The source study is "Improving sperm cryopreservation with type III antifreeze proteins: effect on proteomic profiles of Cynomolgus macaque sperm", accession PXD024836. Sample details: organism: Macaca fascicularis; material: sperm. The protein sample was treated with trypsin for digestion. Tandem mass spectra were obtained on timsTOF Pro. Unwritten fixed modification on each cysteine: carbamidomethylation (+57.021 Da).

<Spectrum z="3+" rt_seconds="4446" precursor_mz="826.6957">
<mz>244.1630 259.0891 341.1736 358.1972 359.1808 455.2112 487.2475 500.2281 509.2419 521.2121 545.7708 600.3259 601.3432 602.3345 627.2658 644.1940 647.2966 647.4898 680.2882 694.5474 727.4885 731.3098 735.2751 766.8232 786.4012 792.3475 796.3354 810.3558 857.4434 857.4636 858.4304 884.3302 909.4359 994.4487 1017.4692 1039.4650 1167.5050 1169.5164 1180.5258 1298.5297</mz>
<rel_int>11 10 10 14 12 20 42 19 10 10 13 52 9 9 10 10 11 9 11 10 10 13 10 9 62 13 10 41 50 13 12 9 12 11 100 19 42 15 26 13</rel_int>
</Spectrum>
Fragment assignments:
  244.1630 y2 +PK
  487.2475 y4 +EN
  600.3259 y5 +L
  786.4012 y6 +W
  857.4434 y7 +A
  1017.4692 y8 +C
  509.2419 y8++
  1180.5258 y9 +Y
  647.2966 b7
  810.3558 b8 +Y
  909.4359 b9 +V
  1167.5050 b11 +EE
  1298.5297 b12 +M
  500.2281 y8-H2O++
  341.1736 b4-H2O
  792.3475 b8-H2O
  259.0891 EE internal
Possible sequences:
  LSGTSSNYVEEMYCAWLENPK (confidence 99%)
Mods: only the fixed ones
Molecular formula: C108H160N26O37S2
Error: -9.1 ppm
Explained intensity: 66%
Cleavages seen: 11 of 20
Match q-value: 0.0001
Specificity: one end was not made by the enzyme